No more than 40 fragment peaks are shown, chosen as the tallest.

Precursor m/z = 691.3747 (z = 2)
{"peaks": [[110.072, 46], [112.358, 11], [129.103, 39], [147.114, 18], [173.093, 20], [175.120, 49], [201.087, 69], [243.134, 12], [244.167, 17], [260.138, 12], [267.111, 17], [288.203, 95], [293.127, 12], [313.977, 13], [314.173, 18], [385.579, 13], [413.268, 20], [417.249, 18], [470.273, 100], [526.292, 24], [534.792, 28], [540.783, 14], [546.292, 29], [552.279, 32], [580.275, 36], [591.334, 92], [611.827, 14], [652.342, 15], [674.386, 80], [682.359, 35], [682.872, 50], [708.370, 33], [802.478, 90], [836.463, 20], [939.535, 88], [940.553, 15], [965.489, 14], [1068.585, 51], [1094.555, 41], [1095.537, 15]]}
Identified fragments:
y1: 175.120
y2: 288.203
y3: 417.249
y4: 546.292
y5: 674.386
y6: 802.478
y7: 939.535
y7^2: 470.273
y8: 1068.585
y8^2: 534.792
y9^2: 591.334
b2: 201.087
b3: 314.173
b5: 580.275
b6: 708.370
b7: 836.463
b8: 965.489
b9: 1094.555
a2: 173.093
a5: 552.279
parent-18^2: 682.359
parent-17^2: 682.872
internal EI: 243.134
internal EH: 267.111
imm H: 110.072
Candidates: {"AEIEHKKEELR": 0.99}
Elemental formula: C59H100N18O20 | Theoretical neutral mass: 1380.7361 Da | Precursor mass error: -0.9 ppm | Matched intensity: 82% | Bonds covered: 9 of 10 | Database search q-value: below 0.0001 | Observed mass: 1380.735 Da

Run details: The study's record names Homo sapiens and Mus musculus. The digest was prepared with trypsin. Instrument for these spectra: Q Exactive.